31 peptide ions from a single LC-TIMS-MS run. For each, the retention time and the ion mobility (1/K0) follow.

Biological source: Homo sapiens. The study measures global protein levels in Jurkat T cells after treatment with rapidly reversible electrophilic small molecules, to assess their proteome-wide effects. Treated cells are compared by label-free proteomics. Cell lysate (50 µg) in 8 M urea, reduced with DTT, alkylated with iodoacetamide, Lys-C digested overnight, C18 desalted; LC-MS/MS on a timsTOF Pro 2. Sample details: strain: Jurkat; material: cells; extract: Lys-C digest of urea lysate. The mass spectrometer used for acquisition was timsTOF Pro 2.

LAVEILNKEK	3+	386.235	26.9	0.710
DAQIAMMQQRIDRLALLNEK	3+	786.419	38.7	0.950
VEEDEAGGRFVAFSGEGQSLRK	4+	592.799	27.8	0.867
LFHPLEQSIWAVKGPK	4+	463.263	33.9	0.773
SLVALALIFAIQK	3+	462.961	55.3	0.782
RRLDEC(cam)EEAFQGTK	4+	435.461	20.1	0.716
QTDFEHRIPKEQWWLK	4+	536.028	31.6	0.818
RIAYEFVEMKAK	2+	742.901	27.1	1.025
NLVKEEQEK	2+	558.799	20.5	0.854
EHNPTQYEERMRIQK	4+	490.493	19.9	0.718
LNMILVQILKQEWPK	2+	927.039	48.3	1.201
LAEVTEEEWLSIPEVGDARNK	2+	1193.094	39.5	1.261
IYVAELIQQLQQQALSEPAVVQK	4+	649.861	52.2	0.871
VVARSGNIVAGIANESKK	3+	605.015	23.6	0.893
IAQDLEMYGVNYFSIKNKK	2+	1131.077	35.0	1.271
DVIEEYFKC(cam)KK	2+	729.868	29.6	1.003
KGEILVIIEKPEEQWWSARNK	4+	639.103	36.7	0.890
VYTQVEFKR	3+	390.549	22.8	0.707
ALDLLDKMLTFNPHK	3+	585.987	42.0	0.844
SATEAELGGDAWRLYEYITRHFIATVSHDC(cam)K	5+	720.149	51.7	0.886
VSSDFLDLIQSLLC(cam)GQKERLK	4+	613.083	52.5	0.852
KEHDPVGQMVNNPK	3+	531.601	18.5	0.798
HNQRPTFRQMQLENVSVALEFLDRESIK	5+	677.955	41.3	0.959
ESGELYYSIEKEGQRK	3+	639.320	25.2	0.875
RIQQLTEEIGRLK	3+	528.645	28.6	0.800
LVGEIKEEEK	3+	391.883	19.0	0.718
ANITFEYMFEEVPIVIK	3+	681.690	51.8	0.907
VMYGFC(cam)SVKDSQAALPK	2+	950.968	30.8	1.179
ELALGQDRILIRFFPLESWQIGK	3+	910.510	48.5	1.033
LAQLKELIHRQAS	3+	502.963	26.0	0.782
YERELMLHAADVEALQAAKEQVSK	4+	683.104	32.5	0.965